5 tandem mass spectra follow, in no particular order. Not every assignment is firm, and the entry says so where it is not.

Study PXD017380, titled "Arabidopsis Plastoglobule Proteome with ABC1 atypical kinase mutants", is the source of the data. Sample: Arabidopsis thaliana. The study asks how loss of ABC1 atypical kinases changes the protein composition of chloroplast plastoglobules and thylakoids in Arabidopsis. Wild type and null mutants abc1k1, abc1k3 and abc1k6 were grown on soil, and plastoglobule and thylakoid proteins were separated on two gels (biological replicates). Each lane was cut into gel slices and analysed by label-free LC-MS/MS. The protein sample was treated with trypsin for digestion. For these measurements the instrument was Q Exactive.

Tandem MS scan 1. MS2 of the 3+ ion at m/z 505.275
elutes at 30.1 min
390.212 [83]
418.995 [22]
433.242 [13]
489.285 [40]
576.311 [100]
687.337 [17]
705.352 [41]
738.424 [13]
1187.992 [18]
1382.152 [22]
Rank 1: VKYLFSAESVSQR
Conf.: 90%
Modifications: none
Molecular formula: C68H108N18O21
Share of listed intensity explained: 80%
Bond coverage: 5 of 12
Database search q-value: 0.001
From protein: V-type proton ATPase subunit F (VHA-F, Q9ZQX4)
Order not shown by the fragments: V1-S6, S11-R13
Fragment annotation:
390.21 → y3
489.29 → y4
576.31 → y5
687.34 → y6-H2O
705.35 → y6
738.42 → b6

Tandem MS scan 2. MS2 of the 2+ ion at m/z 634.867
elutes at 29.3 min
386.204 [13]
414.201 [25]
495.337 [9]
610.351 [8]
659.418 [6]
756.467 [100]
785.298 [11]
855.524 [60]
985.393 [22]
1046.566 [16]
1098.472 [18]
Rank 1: DANIVPGIKVDK
Conf.: 90%
Modifications: none
Molecular formula: C56H97N15O18
Share of listed intensity explained: 71%
Bond coverage: 3 of 11
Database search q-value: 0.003
Order not shown by the fragments: D1-I4, G7-K12
Fragment annotation:
386.20 → a4
414.20 → b4
659.42 → y6
756.47 → y7
855.52 → y8

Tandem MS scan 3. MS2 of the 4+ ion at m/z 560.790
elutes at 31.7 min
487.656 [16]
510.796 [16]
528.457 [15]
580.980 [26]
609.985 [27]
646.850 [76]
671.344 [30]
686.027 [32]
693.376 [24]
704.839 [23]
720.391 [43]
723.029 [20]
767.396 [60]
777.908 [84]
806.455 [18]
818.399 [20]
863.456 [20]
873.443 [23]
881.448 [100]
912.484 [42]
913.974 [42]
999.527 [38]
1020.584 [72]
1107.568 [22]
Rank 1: GQDLSGKDFSGQTLIRQDFK
Conf.: 90%
Modifications: none
Molecular formula: C97H154N28O33
Share of listed intensity explained: 42%
Bond coverage: 7 of 19
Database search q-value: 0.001
Order not shown by the fragments: G1-L4, S5-K7, S10-Q12, T13-L14, R16-K20
Fragment annotation:
510.80 → y8++
646.85 → y11++
693.38 → y5
720.39 → y12++
777.91 → y13++
806.46 → y6
913.97 → y16++
1020.58 → y8

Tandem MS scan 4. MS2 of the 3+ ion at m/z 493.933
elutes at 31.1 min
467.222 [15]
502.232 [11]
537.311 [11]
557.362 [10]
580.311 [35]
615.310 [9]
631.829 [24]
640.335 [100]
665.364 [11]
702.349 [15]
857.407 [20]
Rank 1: SITREDLQNYIK
Conf.: 90%
Modifications: none
Molecular formula: C64H106N18O22
Share of listed intensity explained: 62%
Bond coverage: 4 of 11
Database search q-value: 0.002
Order not shown by the fragments: S1-I2, T3-D6, N9-K12
Fragment annotation:
537.31 → y4
631.83 → y10-NH3++
640.34 → y10++
665.36 → y5
702.35 → b6

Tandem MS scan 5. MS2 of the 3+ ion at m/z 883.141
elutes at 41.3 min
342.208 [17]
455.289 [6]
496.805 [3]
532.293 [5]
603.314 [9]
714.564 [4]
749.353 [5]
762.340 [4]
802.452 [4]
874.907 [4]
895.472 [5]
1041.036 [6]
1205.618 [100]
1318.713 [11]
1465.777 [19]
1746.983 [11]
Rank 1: MLQYPPSVVATAAIWILM[Oxidation]EDKVR
Conf.: 60%
Fragment annotation:
603.31 → y9++
1205.62 → y9
1318.71 → y10